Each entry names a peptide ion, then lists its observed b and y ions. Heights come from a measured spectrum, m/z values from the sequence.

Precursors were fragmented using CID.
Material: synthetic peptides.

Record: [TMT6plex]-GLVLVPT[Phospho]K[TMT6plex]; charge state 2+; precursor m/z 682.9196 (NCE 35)
287.192 30 "b1"
376.276 430 "y1"
377.209 50 "y4^2"
400.276 120 "b2"
499.344 250 "b3"
557.290 180 "y2"
612.428 390 "b4"
654.343 490 "y3"
711.497 1000 "b5"
753.411 50 "y4"
808.549 20 "b6"
866.495 90 "y5"
965.563 30 "y6"
989.563 20 "b7"

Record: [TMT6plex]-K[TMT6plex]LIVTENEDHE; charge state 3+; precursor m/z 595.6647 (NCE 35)
285.119 110 "y2"
294.218 50 "b1^2"
350.760 90 "b2^2"
400.146 60 "y3"
407.302 270 "b3^2"
456.836 180 "b4^2"
507.360 70 "b5^2"
571.881 140 "b6^2"
587.428 10 "b1"
628.903 120 "b7^2"
643.232 30 "y5"
693.424 250 "b8^2"
700.512 10 "b2"
750.937 1000 "b9^2"
813.596 40 "b3"
819.467 30 "b10^2"
873.322 30 "y7"
912.665 30 "b4"
972.391 50 "y8"

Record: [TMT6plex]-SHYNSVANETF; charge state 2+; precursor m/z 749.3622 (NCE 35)
267.134 20 "y2"
317.202 10 "b1"
396.177 10 "y3"
409.703 40 "b5^2"
454.261 50 "b2"
459.238 50 "b6^2"
494.756 90 "b7^2"
510.219 20 "y4"
551.778 180 "b8^2"
581.257 50 "y5"
591.265 20 "y10^2"
616.299 1000 "b9^2"
617.324 70 "b3"
666.823 650 "b10^2"
680.325 40 "y6"
731.367 510 "b4"
767.357 20 "y7"
818.399 60 "b5"
881.400 20 "y8"
917.468 340 "b6"
988.505 260 "b7"
1044.463 20 "y9"
1102.548 70 "b8"
1231.590 40 "b9"

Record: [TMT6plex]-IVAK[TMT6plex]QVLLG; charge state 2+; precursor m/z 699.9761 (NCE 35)
343.254 70 "b1"
435.812 60 "b4^2"
442.323 50 "b2"
499.842 300 "b5^2"
513.360 30 "b3"
528.853 10 "y8^2"
549.376 650 "b6^2"
605.918 1000 "b7^2"
662.460 650 "b8^2"
870.618 10 "b4"
886.592 30 "y6"
957.629 60 "y7"
998.676 10 "b5"
1056.698 100 "y8"
1097.745 10 "b6"

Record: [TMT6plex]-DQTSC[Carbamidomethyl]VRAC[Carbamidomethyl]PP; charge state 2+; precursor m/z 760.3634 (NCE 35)
213.123 44 "y2"
345.197 444 "b1"
373.154 22 "y3"
473.256 111 "b2"
473.715 44 "y8^2"
538.771 311 "b7^2"
574.303 200 "b3"
588.268 44 "y10^2"
600.292 111 "y5"
654.305 1000 "b9^2"
661.335 111 "b4"
699.361 89 "y6"
702.832 467 "b10^2"
821.366 133 "b5"
859.391 89 "y7"
920.435 133 "b6"
946.423 178 "y8"
1047.471 200 "y9"
1076.536 22 "b7"
1147.573 44 "b8"
1175.530 355 "y10"
1307.603 156 "b9"

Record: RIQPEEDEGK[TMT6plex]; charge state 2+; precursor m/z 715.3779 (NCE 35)
270.192 14 "b2"
312.677 71 "b5^2"
376.276 171 "y1"
377.198 43 "b6^2"
398.251 129 "b3"
433.297 1000 "y2"
468.230 29 "y6^2"
495.304 71 "b4"
499.233 29 "b8^2"
516.756 71 "y7^2"
527.744 14 "b9^2"
562.340 843 "y3"
580.785 114 "y8^2"
624.346 271 "b5"
637.327 386 "y9^2"
677.367 414 "y4"
753.389 157 "b6"
806.409 171 "y5"
868.416 814 "b7"
935.452 14 "y6"
997.458 214 "b8"
1032.505 300 "y7"
1054.480 71 "b9"
1160.563 43 "y8"
1273.647 386 "y9"

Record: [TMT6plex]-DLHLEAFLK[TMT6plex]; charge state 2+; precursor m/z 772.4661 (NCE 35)
345.197 780 "b1"
354.716 50 "b4^2"
376.276 810 "y1"
419.237 20 "b5^2"
454.756 90 "b6^2"
458.281 500 "b2"
475.300 30 "y6^2"
489.360 590 "y2"
528.290 40 "b7^2"
543.829 80 "y7^2"
584.832 100 "b8^2"
595.340 780 "b3"
600.371 210 "y8^2"
636.428 550 "y3"
707.465 980 "y4"
708.424 900 "b4"
836.508 800 "y5"
837.467 1000 "b5"
908.504 450 "b6"
949.592 610 "y6"
1055.572 740 "b7"
1086.651 660 "y7"
1168.656 450 "b8"
1199.735 430 "y8"

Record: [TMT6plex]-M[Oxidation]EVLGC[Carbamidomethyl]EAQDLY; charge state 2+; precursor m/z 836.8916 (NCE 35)
295.165 54 "y2"
377.206 162 "b1"
410.192 54 "y3"
506.248 135 "b2"
538.251 81 "y4"
605.317 648 "b3"
609.288 81 "y5"
718.401 1000 "b4"
738.330 270 "y6"
775.422 459 "b5"
935.453 351 "b6"
955.383 297 "y8"
1064.495 297 "b7"
1068.467 270 "y9"
1135.532 405 "b8"
1167.535 189 "y10"
1263.591 162 "b9"
1378.618 162 "b10"

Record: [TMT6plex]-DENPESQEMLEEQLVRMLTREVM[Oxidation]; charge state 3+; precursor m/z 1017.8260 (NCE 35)
345.197 500 "b1"
474.240 500 "b2"
588.283 500 "b3"
696.379 250 "y11^2"
760.900 250 "y12^2"
814.378 500 "b5"
901.410 500 "b6"
947.483 500 "y15^2"
1119.550 500 "y18^2"
1158.511 500 "b8"
1201.083 1000 "b18^2"
1232.598 750 "y20^2"
1289.552 750 "b9"
1354.140 500 "y22^2"
1531.678 250 "b11"

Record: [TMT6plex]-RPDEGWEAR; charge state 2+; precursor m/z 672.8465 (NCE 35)
246.156 320 "y2"
281.143 20 "y4^2"
309.653 10 "y5^2"
364.200 30 "b4^2"
374.175 40 "y6^2"
375.199 40 "y3"
386.271 260 "b1"
431.688 70 "y7^2"
480.215 20 "y8^2"
483.324 50 "b2"
485.751 20 "b6^2"
550.272 80 "b7^2"
561.278 40 "y4"
585.791 190 "b8^2"
598.351 1000 "b3"
618.299 520 "y5"
727.394 130 "b4"
747.342 730 "y6"
959.422 510 "y8"
970.494 50 "b6"
1099.537 590 "b7"
1170.574 240 "b8"

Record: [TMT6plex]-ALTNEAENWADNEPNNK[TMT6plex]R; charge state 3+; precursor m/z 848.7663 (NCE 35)
266.692 10 "y2^2"
301.207 90 "b1"
323.714 20 "y3^2"
414.291 100 "b2"
429.261 530 "y5^2"
493.783 60 "y6^2"
515.339 90 "b3"
532.377 30 "y2"
550.804 1000 "y7^2"
608.318 70 "y8^2"
629.382 170 "b4"
643.836 70 "y9^2"
646.420 10 "y3"
736.876 100 "y10^2"
758.425 240 "b5"
760.463 20 "y4"
793.897 370 "y11^2"
829.462 140 "b6"
857.515 250 "y5"
858.419 110 "y12^2"
893.937 110 "y13^2"
958.504 340 "b7"
986.558 40 "y6"
1015.480 120 "y15^2"
1066.004 260 "y16^2"
1072.547 210 "b8"
1100.601 130 "y7"
1122.546 250 "y17^2"
1185.590 240 "b17^2"
1215.628 100 "y8"
1258.627 80 "b9"
1286.665 100 "y9"
1329.664 50 "b10"
1444.691 380 "b11"
1472.744 10 "y10"
1558.734 30 "b12"
1586.787 20 "y11"
1687.776 130 "b13"
1898.872 10 "b15"